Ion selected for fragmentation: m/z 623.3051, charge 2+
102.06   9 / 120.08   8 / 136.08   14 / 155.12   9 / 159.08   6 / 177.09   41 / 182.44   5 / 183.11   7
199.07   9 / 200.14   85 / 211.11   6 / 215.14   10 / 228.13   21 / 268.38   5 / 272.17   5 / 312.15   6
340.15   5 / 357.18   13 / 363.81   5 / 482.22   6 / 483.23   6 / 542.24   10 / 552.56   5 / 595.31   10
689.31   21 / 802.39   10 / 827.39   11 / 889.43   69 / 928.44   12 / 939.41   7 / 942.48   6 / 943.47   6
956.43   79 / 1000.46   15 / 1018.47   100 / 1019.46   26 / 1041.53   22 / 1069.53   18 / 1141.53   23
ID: NLESLFTEITG + a sodium ion in place of a proton (+21.982 Da) (site open) (prob. 0.90)
Protein: Gliding motility-associated ABC transporter ATP-binding subunit GldA (Celly_1982, F0RDP3)
Residues: 286-296
Organism: Cellulophaga lytica
Precursor neutral mass: 1244.596 Da
Ion assignments: y(2) (177.09), y(5) (542.24), y(6) (689.31), y(7) (802.39), y(8) (889.43), y(9) (1018.47), b(2) (228.13), b(3) (357.18), b(8) (956.43), b(9) (1069.53), y(2)-H2O (159.08), y(9)-H2O (1000.46), b(2)-NH3 (211.11), b(8)-NH3 (939.41), a(2) (200.14), a(8) (928.44), a(9) (1041.53), internal IT (215.14), Imm-E (102.06), Imm-F (120.08)

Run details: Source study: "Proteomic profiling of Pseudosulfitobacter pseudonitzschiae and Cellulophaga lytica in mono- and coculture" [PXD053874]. Species listed for the study: Cellulophaga lytica and Pseudosulfitobacter pseudonitzschiae. The sample: material: cells from agar colonies; medium: RMAR agar (1.2% agar). Digestion protease: trypsin. Spectra from Orbitrap Exploris 480, fragmentation method HCD.